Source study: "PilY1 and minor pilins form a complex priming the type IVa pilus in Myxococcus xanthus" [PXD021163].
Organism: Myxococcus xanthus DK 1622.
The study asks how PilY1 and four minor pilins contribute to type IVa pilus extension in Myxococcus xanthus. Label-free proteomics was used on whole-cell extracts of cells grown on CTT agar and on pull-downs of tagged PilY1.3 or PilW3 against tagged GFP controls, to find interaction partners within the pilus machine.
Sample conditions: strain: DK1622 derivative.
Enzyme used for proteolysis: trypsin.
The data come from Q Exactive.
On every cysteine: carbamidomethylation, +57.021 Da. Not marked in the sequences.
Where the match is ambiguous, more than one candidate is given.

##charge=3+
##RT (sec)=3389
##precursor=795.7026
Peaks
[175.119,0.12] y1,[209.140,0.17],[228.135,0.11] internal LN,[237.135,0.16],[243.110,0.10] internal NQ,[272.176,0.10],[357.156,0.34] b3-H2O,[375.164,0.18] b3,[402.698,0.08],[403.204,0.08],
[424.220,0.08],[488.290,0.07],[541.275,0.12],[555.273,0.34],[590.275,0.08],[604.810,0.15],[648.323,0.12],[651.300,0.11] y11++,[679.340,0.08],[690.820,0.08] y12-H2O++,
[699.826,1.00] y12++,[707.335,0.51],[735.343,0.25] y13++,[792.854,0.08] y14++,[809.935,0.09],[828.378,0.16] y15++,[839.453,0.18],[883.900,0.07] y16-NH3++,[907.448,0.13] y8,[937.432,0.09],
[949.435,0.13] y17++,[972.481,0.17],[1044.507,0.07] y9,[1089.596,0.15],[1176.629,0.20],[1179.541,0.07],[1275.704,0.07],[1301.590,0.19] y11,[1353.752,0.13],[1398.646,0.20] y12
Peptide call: STWLNQADAPPCHTCGAIMVR - 0.99
Monoisotopic mass: 2384.0824 Da
Intensity explained: 50%
Cleavages seen: 10 of 20
Order not fixed by the main ion series: S1-W3, N5-Q6, P11-C12, T14-V20